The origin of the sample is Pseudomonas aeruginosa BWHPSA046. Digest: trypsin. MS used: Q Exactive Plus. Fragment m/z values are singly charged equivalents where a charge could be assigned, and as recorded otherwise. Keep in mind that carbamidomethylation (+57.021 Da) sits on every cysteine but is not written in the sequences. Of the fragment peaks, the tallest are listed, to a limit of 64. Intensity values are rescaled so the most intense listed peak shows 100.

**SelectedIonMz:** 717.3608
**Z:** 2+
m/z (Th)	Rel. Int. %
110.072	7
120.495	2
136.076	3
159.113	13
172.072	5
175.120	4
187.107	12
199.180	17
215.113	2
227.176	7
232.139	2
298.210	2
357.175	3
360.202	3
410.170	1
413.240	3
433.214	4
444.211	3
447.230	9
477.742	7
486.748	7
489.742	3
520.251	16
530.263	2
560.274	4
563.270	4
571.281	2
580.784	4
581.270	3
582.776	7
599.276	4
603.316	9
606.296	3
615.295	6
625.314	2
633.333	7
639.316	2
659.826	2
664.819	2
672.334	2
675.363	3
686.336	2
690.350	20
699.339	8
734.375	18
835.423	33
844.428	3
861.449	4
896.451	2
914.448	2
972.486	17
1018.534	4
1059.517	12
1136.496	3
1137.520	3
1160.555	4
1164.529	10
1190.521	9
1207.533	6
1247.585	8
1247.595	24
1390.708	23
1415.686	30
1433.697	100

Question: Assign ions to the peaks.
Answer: 175.120 y1, 232.139 y2, 360.202 y4, 447.230 y5, 603.316 y7, 690.350 y8, 861.449 y9, 1136.496 y11, 1207.533 y12, 227.176 b2, 298.210 b3, 413.240 b4, 215.113 y2-NH3, 672.334 y8-H2O, 844.428 y9-NH3, 1190.521 y12-NH3, 199.180 a2

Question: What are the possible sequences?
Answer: LIADCK(carb)SGVSGAGR
Confidence: fairly high

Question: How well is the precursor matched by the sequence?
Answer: The error is -1.5 ppm, given a calculated m/z of 717.3619.